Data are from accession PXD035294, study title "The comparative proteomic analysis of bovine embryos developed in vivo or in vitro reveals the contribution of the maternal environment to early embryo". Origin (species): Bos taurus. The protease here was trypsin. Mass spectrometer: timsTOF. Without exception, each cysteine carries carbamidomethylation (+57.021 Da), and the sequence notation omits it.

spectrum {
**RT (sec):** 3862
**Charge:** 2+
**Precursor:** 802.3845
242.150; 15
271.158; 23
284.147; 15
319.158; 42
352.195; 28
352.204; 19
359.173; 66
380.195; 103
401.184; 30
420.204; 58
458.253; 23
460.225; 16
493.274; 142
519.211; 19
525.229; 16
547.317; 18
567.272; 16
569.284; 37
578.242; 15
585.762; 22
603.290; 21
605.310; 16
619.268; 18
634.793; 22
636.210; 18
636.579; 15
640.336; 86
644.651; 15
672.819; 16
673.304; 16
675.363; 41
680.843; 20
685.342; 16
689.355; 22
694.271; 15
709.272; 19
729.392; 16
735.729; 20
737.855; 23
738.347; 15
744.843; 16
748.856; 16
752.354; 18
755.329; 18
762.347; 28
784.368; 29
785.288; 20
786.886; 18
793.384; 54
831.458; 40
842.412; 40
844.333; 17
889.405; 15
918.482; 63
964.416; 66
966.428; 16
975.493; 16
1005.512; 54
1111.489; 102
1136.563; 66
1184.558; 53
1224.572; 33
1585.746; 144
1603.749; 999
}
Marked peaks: 319.158 y3, 352.195 a3, 380.195 b3, 420.204 y4, 493.274 b4, 634.793 b11-NH3(2+), 640.336 b5, 672.819 y12-NH3(2+), 737.855 y13(2+), 762.347 y7, 793.384 p-H2O(2+), 842.412 b7, 964.416 y9, 1111.489 y10, 1184.558 b10, 1224.572 y11, 1603.749 p
Leading candidate: [Acetyl]-SLHLFSDENVTGDK (secure, 99%)
Chemical formula: C69H106N18O26 | Theoretical neutral mass: 1602.7526 Da | Bond coverage: 7 of 13 | From protein: TACC3 protein (TACC3, A6QL93) | Location: 2-15 | Taxon: Bos taurus | Neutral mass: 1602.754 Da | Residues whose order the peaks leave open: L2-H3, S6-D7, E8-V10, G12-K14